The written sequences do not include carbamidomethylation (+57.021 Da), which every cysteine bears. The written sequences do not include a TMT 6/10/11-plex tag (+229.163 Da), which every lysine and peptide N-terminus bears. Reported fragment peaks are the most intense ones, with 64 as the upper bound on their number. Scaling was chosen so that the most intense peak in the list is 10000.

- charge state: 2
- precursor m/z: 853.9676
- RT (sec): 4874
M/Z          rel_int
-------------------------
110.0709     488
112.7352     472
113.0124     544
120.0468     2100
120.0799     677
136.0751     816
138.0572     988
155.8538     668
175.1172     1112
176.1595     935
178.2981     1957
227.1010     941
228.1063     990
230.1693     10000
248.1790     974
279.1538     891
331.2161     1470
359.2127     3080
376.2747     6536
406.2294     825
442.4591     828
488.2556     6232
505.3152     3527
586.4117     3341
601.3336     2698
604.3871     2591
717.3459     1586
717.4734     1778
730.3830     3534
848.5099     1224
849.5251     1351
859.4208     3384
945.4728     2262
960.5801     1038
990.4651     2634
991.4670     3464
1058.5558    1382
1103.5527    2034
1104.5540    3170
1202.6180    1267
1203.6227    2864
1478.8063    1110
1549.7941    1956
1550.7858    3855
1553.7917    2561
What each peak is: 376.2747 [y1 +K], 505.3152 [y2 +E], 604.3871 [y3 +V], 717.4734 [y4 +L], 848.5099 [y5 +M], 359.2127 [b1 +E], 488.2556 [b2 +E], 601.3336 [b3 +L], 730.3830 [b4 +E], 859.4208 [b5 +E], 990.4651 [b6 +M], 1103.5527 [b7 +L], 1202.6180 [b8 +V], 331.2161 [a1], 230.1693 [tag ion]
Matches:
- EELEEMLVEK 99%
Mass error: -0.4 ppm
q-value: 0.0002
Precursor neutral mass: 1705.921 Da
Stretches of unproven order: none

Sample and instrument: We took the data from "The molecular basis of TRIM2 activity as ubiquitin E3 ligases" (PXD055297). The study covers Homo sapiens and Mus musculus. Recorded for this sample: method: TMT isobaric labelling, high pH reversed-phase fractionation, nanoLC-MS/MS DDA; fraction: fraction 7. Digest: trypsin. The spectra were recorded with HCD fragmentation.